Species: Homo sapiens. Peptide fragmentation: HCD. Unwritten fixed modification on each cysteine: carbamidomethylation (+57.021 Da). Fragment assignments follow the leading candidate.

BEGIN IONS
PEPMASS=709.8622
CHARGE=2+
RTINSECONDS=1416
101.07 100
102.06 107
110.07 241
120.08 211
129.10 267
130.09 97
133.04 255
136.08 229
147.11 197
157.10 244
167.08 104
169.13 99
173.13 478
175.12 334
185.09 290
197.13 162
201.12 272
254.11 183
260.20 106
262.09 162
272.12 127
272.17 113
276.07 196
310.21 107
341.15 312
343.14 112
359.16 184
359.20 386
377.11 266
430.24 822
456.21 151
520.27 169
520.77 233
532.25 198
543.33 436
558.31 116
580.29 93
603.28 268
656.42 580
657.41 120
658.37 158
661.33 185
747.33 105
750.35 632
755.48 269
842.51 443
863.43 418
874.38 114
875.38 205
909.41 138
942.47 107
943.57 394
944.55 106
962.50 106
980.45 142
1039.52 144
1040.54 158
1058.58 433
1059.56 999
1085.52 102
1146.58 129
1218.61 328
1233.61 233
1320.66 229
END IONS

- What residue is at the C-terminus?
  Arginine [R].

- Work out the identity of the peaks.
  175.12 is y1 +R; 359.20 is y3 +PS; 430.24 is y4 +A; 543.33 is y5 +I; 755.48 is y7 +VL; 842.51 is y8 +S; 943.57 is y9 +T; 1058.58 is y10 +D; 1218.61 is y11 +C; 201.12 is b2 +VT; 343.14 is b3-H2O; 173.13 is a2; 377.11 is internal TCD; 133.04 is immonium C(cam)

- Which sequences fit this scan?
  1. VTCDTSVLIAPSR (confidence 90%)
Likely interfering peptide: PSSSPVIFAGGQDR, charge 2, m/z 709.36; its peaks: 185.09 is b2; 272.12 is b3; 359.16 is b4; 456.21 is b5; 532.25 is y5; 603.28 is y6; 750.35 is y7; 863.43 is y8; 1059.56 is y10; 1320.66 is y13